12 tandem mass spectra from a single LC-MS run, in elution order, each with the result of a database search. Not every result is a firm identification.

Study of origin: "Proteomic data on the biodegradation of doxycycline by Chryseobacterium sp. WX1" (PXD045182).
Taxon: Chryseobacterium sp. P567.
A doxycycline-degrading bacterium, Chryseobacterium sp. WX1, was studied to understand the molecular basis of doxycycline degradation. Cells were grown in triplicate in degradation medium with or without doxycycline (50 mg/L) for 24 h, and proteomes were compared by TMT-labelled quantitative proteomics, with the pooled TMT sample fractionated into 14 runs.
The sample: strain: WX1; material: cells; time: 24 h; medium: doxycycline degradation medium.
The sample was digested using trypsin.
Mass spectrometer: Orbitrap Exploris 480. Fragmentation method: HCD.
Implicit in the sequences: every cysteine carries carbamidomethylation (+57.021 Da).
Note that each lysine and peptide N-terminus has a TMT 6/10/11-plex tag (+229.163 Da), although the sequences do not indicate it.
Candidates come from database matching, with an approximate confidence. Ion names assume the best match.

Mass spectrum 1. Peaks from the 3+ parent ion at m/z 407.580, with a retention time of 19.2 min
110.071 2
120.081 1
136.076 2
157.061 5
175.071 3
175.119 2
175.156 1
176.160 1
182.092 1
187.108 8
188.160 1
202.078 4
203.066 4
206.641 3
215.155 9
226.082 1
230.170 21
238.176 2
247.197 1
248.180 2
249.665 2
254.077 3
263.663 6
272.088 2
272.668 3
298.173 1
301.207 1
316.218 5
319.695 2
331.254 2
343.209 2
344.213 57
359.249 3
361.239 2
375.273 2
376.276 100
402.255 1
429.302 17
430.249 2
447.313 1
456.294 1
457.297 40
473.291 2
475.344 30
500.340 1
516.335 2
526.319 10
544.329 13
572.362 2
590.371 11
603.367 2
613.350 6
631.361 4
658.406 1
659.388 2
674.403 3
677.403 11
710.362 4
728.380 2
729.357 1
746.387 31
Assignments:
ion	m/z
y1	376.276
y2	475.344
y2²⁺	238.176
y3	590.371
y4	677.403
b1	344.213
b2	457.297
b3	544.329
b4	631.361
b5	746.387
y1-NH3	359.249
y3-H2O	572.362
y4-H2O	659.388
b3-H2O	526.319
b4-H2O	613.350
b5-H2O	728.380
b5-NH3	729.357
a1	316.218
a2	429.302
a3	516.335
a4	603.367
SS-H2O internal	157.061
SS internal	175.071
SD internal	203.066
whole tag	230.170
Assignment: NISSDVK
Confidence: 0.95

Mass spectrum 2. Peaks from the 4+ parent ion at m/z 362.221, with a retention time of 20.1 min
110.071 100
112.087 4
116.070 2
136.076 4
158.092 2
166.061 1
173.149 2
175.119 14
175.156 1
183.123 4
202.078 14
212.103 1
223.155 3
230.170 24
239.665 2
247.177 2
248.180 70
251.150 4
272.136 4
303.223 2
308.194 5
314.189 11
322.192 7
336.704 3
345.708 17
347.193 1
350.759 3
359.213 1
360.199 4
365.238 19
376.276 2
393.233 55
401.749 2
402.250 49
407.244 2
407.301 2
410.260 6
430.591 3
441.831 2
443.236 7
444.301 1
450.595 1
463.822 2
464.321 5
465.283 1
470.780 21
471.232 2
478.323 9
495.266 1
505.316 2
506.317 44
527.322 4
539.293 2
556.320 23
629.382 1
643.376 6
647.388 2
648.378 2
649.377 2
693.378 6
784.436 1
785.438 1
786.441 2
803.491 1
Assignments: -
Assignment: no reliable match

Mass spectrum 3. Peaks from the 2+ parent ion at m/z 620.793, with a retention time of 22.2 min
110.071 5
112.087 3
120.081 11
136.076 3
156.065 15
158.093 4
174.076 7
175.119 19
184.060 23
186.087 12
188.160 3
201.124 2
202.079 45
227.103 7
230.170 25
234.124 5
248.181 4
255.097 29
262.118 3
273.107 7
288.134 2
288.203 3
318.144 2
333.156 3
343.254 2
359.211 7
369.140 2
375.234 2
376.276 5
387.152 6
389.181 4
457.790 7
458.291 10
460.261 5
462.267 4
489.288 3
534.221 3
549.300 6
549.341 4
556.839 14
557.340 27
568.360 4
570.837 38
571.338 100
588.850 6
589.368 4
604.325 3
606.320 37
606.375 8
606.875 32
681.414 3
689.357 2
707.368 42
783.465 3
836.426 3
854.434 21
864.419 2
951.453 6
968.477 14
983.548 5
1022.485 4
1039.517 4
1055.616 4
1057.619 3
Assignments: -
Assignment: unidentified

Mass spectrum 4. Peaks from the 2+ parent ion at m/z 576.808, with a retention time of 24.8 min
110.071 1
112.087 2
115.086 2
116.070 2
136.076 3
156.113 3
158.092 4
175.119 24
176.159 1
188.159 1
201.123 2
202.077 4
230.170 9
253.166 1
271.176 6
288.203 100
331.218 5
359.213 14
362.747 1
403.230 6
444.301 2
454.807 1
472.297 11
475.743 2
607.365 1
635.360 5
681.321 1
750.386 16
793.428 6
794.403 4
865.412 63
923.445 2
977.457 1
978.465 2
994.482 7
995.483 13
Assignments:
ion	m/z
y1	175.119
y2	288.203
y3	403.230
y5	681.321
y6	794.403
b1	359.213
b2	472.297
b3	635.360
b4	750.386
b5	865.412
y1-NH3	158.092
y2-NH3	271.176
a1	331.218
a2	444.301
a3	607.365
imm(R-NH3)	112.087
imm(Y)	136.076
whole tag	230.170
Assignment: ELYDDIR
Confidence: 0.80
Alternative assignments: ELYDDLR, probability 0.10
I/L variants: identical fragment masses.

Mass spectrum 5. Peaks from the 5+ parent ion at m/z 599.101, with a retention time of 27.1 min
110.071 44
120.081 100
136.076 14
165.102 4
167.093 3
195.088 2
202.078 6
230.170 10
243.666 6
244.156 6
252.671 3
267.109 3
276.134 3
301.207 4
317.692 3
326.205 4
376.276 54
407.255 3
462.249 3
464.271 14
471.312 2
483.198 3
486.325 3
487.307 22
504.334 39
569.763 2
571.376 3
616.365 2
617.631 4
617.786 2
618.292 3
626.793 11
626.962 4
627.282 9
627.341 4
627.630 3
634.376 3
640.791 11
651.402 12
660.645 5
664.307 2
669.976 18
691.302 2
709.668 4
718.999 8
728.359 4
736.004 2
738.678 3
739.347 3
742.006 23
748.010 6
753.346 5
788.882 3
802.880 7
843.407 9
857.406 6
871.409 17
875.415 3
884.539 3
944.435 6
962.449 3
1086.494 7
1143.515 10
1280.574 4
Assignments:
ion	m/z
y1	376.276
y2	504.334
y2²⁺	252.671
y3	651.402
y3²⁺	326.205
b1	301.207
b2	464.271
b5	843.407
b7	1086.494
b8	1143.515
b9	1280.574
b9²⁺	640.791
b11²⁺	753.346
b12²⁺	802.880
b13²⁺	871.409
b14³⁺	626.962
b15³⁺	669.976
b16³⁺	718.999
b17³⁺	748.010
y2-H2O	486.325
y2-NH3	487.307
y2-NH3²⁺	244.156
y3-NH3	634.376
y3-NH3²⁺	317.692
GH-CO internal	167.093
GH internal	195.088
HE internal	267.109
FQ internal	276.134
HPQV internal	462.249
imm(H)	110.071
imm(F)	120.081
imm(Y)	136.076
whole tag	230.170
Assignment: AYYTDQDGHPQVHHEFSVFQK
Confidence: 0.99

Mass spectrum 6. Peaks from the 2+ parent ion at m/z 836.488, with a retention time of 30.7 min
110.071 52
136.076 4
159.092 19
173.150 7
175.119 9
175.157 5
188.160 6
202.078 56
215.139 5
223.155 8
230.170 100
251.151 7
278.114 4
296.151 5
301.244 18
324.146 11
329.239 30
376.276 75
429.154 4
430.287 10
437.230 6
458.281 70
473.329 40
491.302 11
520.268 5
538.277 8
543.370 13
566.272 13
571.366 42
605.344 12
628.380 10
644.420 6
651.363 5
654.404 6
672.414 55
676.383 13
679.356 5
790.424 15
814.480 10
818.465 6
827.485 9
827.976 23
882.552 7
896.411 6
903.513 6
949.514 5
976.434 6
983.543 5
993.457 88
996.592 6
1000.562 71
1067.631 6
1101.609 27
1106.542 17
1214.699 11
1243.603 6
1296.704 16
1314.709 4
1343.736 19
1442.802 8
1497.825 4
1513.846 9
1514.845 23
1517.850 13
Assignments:
ion	m/z
y1	376.276
y2	491.302
y3	605.344
y7	1000.562
y8	1101.609
y9	1214.699
y10	1343.736
b1	329.239
b2	458.281
b3	571.366
b4	672.414
b8	1067.631
b10	1296.704
y7-NH3	983.543
b4-H2O	654.404
a1	301.244
a2	430.287
a3	543.370
a4	644.420
precursor-H2O²⁺	827.485
precursor-NH3²⁺	827.976
IT internal	215.139
whole tag	230.170
Assignment: VEITALNPNDK
Confidence: 0.85

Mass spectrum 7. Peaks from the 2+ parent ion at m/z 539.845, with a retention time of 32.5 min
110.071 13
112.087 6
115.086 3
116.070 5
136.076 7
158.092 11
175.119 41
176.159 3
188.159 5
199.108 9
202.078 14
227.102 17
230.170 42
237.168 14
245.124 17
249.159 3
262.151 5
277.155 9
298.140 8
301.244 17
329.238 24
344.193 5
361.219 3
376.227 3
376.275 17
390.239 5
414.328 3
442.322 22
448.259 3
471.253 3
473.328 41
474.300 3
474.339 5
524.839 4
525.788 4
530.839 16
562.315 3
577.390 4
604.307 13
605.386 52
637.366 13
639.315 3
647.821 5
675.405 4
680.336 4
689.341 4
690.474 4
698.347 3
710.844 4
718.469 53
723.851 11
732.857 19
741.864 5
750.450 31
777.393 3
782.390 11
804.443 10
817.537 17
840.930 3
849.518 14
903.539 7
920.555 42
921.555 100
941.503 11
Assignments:
ion	m/z
y1	175.119
y2	262.151
y3	361.219
y4	474.300
y5	637.366
y6	750.450
b1	329.238
b2	442.322
b3	605.386
b4	718.469
b5	817.537
y1-NH3	158.092
y2-NH3	245.124
y3-NH3	344.193
a1	301.244
a2	414.328
a3	577.390
a4	690.474
precursor-H2O²⁺	530.839
IYL internal	390.239
imm(R-NH3)	112.087
imm(Y)	136.076
whole tag	230.170
Assignment: VIYLVSR
Confidence: 0.95

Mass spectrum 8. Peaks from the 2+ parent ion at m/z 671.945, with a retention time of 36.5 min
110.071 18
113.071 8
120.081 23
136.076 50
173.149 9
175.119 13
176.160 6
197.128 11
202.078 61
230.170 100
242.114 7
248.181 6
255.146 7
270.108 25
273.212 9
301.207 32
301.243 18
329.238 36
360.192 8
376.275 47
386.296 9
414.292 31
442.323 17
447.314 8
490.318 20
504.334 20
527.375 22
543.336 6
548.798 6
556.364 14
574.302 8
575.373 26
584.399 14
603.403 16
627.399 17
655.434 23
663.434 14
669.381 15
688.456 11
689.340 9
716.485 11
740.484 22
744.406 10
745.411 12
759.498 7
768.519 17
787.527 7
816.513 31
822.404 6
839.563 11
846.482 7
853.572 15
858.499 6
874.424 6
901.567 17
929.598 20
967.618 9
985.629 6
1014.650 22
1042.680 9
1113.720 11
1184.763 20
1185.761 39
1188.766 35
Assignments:
ion	m/z
y1	376.275
y2	490.318
y3	603.403
y4	716.485
y5	787.527
y6	901.567
y7	1014.650
b1	329.238
b2	442.323
b3	556.364
b4	627.399
b5	740.484
b6	853.572
b7	967.618
a1	301.243
precursor-NH3²⁺	663.434
whole tag	230.170
Assignment: VINALINK
Confidence: 0.98

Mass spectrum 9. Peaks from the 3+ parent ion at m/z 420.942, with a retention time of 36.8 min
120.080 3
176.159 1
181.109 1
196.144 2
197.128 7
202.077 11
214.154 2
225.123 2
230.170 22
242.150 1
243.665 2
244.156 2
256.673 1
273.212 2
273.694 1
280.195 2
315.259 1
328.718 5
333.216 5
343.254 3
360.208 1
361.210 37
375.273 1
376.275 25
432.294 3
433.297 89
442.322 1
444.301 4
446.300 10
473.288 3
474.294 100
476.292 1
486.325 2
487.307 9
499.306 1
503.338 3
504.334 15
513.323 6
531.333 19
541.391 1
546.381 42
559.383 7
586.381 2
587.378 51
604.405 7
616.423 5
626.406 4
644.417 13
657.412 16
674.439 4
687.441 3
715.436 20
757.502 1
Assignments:
ion	m/z
y1	376.275
y2	433.297
y3	546.381
y3²⁺	273.694
y4	674.439
b1	361.210
b2	474.294
b3	587.378
b4	715.436
y4-NH3	657.412
a1	333.216
a2	446.300
a3	559.383
a4	687.441
IQ-CO internal	214.154
IQ internal	242.150
whole tag	230.170
Assignment: MLIQLGK
Confidence: 0.95

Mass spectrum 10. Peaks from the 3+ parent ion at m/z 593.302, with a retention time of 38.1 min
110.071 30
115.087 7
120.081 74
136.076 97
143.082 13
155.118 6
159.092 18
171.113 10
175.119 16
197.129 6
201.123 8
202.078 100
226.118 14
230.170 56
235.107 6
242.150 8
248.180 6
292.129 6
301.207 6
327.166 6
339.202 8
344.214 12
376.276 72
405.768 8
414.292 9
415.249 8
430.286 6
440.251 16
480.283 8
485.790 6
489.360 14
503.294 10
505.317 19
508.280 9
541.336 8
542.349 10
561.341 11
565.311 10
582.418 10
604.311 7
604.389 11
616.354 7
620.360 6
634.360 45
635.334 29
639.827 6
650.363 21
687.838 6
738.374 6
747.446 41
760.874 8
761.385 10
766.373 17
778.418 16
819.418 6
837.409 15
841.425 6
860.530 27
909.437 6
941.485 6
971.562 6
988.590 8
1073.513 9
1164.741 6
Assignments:
ion	m/z
y1	175.119
y4	503.294
y5	650.363
y6	778.418
y7	941.485
b1	344.214
b2	415.249
b4	635.334
b5	766.373
b6	837.409
y6-NH3	761.385
a5	738.374
AYG internal	292.129
imm(F)	120.081
imm(Y)	136.076
whole tag	230.170
Assignment: NAYGMAYQFLQSR
Confidence: 0.95

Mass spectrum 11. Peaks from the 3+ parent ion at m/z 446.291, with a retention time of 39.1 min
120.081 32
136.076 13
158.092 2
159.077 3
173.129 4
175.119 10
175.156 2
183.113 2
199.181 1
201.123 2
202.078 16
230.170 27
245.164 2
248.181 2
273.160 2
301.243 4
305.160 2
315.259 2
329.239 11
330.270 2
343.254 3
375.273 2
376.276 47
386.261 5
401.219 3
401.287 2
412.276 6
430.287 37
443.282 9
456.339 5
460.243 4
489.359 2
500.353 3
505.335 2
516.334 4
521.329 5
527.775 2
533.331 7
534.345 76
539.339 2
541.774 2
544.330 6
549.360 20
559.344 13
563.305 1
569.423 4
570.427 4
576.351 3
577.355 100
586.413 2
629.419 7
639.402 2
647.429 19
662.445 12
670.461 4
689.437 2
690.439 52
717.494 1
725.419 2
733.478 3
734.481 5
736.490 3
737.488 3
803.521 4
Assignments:
ion	m/z
y1	376.276
y3	534.345
y4	647.429
b1	329.239
b2	430.287
b3	577.355
b4	690.439
b5	803.521
y3-H2O	516.334
y4-H2O	629.419
b2-H2O	412.276
b3-H2O	559.344
a1	301.243
a3	549.360
a4	662.445
SA internal	159.077
LS-CO internal	173.129
LS-H2O internal	183.113
LS internal	201.123
imm(F)	120.081
whole tag	230.170
Assignment: VTFILSAK
Confidence: 0.90

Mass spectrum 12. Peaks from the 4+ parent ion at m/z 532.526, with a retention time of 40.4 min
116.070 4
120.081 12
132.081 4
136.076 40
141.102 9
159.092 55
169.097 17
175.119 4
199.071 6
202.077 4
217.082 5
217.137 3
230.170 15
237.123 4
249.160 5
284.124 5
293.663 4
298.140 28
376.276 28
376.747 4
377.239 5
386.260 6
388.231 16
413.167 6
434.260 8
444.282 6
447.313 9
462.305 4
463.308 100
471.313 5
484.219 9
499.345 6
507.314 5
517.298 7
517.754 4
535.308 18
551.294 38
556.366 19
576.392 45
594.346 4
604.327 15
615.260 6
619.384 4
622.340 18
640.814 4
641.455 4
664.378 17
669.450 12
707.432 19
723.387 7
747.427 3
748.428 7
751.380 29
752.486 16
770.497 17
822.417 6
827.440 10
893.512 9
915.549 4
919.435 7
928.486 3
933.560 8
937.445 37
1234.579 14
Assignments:
ion	m/z
y1	376.276
y2	463.308
y3	576.392
y4	707.432
y5	893.512
b1	377.239
b2	434.260
b3	535.308
b4	622.340
b5	751.380
b6	822.417
b7	937.445
b10	1234.579
b3-H2O	517.298
b4-H2O	604.327
b7-H2O	919.435
a3	507.314
a4	594.346
a5	723.387
PA-CO internal	141.102
PA internal	169.097
SE-H2O internal	199.071
SE internal	217.082
ADP internal	284.124
PAE internal	298.140
EADP internal	413.167
PAEW internal	484.219
PAEWM internal	615.260
imm(F)	120.081
imm(W)	159.092
whole tag	230.170
Assignment: FGTSEADPAEWMISK
Confidence: 0.99